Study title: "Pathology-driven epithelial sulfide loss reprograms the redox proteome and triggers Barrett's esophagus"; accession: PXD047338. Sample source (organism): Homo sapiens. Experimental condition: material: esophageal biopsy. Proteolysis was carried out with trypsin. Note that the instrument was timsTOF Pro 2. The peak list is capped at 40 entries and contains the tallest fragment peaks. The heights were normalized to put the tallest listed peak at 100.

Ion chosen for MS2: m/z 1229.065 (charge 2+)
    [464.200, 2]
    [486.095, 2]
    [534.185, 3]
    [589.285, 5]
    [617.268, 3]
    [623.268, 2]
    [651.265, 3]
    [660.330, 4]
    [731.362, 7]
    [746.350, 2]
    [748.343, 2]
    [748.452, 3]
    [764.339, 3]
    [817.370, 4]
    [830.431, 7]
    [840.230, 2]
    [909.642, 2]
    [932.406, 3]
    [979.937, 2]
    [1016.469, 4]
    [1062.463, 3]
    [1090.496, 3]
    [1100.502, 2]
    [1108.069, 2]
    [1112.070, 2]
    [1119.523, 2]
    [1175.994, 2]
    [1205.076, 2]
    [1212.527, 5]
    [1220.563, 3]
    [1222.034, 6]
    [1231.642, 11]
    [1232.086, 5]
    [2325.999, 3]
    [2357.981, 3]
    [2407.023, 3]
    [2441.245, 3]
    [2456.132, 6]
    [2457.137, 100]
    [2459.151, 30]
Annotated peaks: 589.29 y5+; 660.33 y6+ +A; 731.36 y7+ +A; 830.43 y8+ +V; 651.27 b6+; 764.34 b7+ +L; 1090.50 y20-H2O++; 534.19 b5-H2O+; 746.35 b7-H2O+; 817.37 b8-H2O+; 932.41 b9-H2O+; 623.27 a6+; 1220.56 parent-NH3++; 2457.14 parent+
Peptide call: TASEM[Dioxidation]VLADDNFSTIVAAVEEGR
Confidence in the match: 40%
Could also be: none found